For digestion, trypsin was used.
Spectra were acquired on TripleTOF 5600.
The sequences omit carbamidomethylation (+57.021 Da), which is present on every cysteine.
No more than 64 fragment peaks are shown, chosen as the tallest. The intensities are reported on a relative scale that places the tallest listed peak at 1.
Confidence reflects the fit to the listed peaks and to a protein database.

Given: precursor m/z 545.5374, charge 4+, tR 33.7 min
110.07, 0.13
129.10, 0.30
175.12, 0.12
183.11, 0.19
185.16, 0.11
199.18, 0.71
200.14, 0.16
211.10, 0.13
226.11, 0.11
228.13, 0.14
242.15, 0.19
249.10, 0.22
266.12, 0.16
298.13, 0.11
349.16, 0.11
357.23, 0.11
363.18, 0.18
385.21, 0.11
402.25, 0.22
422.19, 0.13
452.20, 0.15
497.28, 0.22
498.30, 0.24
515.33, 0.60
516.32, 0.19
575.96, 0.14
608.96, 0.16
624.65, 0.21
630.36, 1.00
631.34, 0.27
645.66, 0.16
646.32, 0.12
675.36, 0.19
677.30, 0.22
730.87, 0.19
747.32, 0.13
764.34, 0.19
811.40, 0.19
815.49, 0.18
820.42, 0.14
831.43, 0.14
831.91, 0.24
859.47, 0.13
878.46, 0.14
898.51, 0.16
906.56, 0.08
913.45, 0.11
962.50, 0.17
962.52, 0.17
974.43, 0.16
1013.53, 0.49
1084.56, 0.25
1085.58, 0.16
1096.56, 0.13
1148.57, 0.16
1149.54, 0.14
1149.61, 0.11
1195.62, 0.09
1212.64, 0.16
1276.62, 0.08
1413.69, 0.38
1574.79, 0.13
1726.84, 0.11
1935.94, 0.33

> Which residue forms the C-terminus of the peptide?
It is arginine (R).

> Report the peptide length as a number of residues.
Peptide length = 19 residues.

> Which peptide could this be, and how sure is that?
1. LLQVSPQHQADM[Oxidation]GKDLLNR (very strong, 99%)

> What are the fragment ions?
{"immonium H": 110.07, "y(1)": 175.12, "a(2)": 199.18, "y(3)-NH3": 385.21, "y(3)": 402.25, "y(4)-NH3": 498.30, "y(4)": 515.33, "y(15)(3+)": 575.96, "y(16)(3+)": 608.96, "y(5)": 630.36, "internal PQHQAD": 677.30, "y(14)-NH3(2+)": 811.40, "y(7)": 815.49, "y(8)-CH4SO": 898.51, "y(8)": 962.50, "y(9)-CH4SO": 1013.53, "b(10)-NH3": 1085.58, "y(10)": 1148.57, "y(11)": 1276.62, "y(12)": 1413.69, "y(14)-CH4SO": 1574.79, "y(17)-NH3": 1935.94}

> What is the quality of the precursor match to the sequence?
Theoretical m/z 545.5377; mass error -0.5 ppm.

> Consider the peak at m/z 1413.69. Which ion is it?
The peak at m/z 1413.69 comes from y(12), that is, the last 12 residues (HQADMGKDLLNR), charge 1+.